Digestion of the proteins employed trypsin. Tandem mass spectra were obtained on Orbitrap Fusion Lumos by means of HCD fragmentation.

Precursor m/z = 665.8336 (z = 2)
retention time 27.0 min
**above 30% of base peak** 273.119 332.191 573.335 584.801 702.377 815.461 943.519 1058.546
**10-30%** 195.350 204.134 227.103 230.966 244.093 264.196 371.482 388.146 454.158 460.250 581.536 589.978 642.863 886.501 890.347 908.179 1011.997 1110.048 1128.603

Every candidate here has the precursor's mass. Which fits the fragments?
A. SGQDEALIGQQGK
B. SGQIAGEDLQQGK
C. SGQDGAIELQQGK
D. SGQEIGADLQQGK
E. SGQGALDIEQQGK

SGQDGAIELQQGK, choice C.

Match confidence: confident
Fragment ions: 204.134 [y2], 244.093 [internal QD], 273.119 [b3], 332.191 [y3], 388.146 [b4], 460.250 [y4], 573.335 [y5], 584.801 [y11-H2O²⁺], 702.377 [y6], 815.461 [y7], 886.501 [y8], 943.519 [y9], 1058.546 [y10]